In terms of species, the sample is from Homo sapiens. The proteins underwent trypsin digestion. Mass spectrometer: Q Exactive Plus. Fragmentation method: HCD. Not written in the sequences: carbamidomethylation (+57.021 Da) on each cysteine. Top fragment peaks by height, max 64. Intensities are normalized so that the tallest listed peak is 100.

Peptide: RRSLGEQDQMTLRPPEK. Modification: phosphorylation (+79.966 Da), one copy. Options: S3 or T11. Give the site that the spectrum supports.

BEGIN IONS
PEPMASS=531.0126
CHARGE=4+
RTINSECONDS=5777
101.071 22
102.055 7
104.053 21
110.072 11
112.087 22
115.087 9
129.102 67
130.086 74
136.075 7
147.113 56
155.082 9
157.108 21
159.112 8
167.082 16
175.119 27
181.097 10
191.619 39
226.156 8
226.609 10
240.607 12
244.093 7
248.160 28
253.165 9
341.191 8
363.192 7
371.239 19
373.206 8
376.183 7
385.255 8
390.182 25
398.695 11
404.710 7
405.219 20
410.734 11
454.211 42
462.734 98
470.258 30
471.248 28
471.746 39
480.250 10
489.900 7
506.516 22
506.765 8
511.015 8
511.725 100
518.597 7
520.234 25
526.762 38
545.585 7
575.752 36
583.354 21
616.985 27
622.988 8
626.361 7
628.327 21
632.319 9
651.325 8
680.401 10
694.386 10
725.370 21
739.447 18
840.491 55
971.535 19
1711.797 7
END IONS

Checked against b7²⁺ at 454.211, b8²⁺ at 511.725 and y7 at 840.491: S3 fits, no fit for T11. The position is S3, as in RRS(+79.97)LGEQDQMTLRPPEK.

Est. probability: 99%
Interpreted peaks: 511.725 is b8²⁺ | 462.734 is b8-H3PO4²⁺ | 130.086 is y1-NH3 | 129.102 is y1-H2O | 147.113 is y1 | 840.491 is y7 | 454.211 is b7²⁺ | 191.619 is b3-H3PO4²⁺ | 526.762 is parent-NH3⁴⁺ | 575.752 is b9²⁺ | 470.258 is y4 | 248.160 is b4-H3PO4²⁺ | 390.182 is b6²⁺ | 506.516 is parent-H3PO4⁴⁺ | 101.071 is Imm-Q | 112.087 is Imm-R-NH3 | 104.053 is Imm-M | 157.108 is b2²⁺ | 405.219 is b7-H3PO4²⁺ | 971.535 is y8 | 371.239 is int(TLR) | 739.447 is y6 | 240.607 is b3²⁺ | 506.765 is parent-H3PO4⁴⁺+i | 341.191 is b6-H3PO4²⁺ | 373.206 is y3 | 102.055 is Imm-E | 244.093 is int(QD) | 626.361 is y5